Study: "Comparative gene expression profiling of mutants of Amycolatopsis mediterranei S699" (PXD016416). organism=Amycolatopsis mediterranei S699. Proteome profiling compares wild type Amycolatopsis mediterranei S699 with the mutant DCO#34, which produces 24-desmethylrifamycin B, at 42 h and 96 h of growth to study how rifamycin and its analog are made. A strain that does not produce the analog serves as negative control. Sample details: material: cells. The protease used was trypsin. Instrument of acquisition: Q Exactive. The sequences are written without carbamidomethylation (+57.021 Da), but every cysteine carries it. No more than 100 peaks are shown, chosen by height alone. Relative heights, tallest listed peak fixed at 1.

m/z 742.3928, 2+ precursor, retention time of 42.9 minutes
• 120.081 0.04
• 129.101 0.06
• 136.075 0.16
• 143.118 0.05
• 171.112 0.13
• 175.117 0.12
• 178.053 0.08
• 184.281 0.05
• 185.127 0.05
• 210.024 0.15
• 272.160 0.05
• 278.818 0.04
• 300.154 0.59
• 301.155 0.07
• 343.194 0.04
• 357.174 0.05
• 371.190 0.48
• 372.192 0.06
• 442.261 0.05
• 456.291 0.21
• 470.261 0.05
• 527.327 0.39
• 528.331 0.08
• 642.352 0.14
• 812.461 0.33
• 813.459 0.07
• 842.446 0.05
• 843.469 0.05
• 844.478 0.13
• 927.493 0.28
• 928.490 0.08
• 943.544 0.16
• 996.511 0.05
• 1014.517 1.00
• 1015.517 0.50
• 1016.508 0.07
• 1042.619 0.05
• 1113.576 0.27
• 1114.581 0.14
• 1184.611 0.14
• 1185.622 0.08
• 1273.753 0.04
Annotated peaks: [(175.117, "y1"), (456.291, "y4"), (527.327, "y5"), (642.352, "y6"), (812.461, "y8"), (927.493, "y9"), (1014.517, "y10"), (1113.576, "y11"), (1184.611, "y12"), (300.154, "b3"), (371.190, "b4"), (470.261, "b5"), (996.511, "y10-H2O"), (272.160, "a3"), (343.194, "a4"), (442.261, "a5"), (143.118, "int. AV-CO"), (171.112, "int. AV"), (185.127, "int. IA"), (357.174, "int. GLDA"), (301.155, "b3 iso1"), (372.192, "b4 iso1"), (528.331, "y5 iso1"), (813.459, "y8 iso1"), (928.490, "y9 iso1"), (1015.517, "y10 iso1"), (1114.581, "y11 iso1"), (1185.622, "y12 iso1")]
Best candidate: ADIAVSDGLDAPALR - almost certain
Molecular formula: C63H106N18O23
Mass error: +2.2 ppm
Matched intensity: 83%
Backbone bonds with an ion: 9 of 14
Protein match: DUF885 domain-containing protein (RAM_15115, A0A9R0NVR3)
Measured neutral mass: 1482.771 Da